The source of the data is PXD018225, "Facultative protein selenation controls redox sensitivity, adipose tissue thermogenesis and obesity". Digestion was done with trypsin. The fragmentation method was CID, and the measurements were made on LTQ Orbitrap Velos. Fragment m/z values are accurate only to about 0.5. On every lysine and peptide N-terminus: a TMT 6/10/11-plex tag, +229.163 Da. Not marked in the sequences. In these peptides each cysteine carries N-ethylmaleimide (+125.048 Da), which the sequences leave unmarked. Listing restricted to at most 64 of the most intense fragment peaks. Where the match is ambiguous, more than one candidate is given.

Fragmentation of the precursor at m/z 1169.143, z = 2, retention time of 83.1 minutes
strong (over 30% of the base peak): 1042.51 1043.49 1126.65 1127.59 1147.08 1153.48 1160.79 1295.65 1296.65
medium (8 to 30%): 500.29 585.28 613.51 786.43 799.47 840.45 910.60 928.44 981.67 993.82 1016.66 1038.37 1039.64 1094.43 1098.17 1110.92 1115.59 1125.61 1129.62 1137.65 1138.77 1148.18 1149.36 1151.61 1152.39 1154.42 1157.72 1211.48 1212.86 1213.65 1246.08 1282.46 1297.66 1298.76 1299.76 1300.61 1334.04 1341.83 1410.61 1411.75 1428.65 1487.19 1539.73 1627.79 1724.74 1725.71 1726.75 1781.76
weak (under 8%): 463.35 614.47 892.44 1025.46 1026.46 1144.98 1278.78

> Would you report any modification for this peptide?
No, none.

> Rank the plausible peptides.
VNGIWQDGLSGAAQTFSK
Probability: 99%

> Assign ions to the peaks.
463.35: y2, 981.67: y7, 1038.37: y8, 1125.61: y9, 1295.65: y11, 1724.74: y14, 500.29: b3, 613.51: b4, 799.47: b5, 1042.51: b7, 892.44: y6-H2O, 1278.78: y11-NH3, 1025.46: b7-NH3, 585.28: a4, 910.60: y6 or b6-NH3, 1410.61: y12 or b12-NH3, 614.47: b4 13C, 1043.49: b7 13C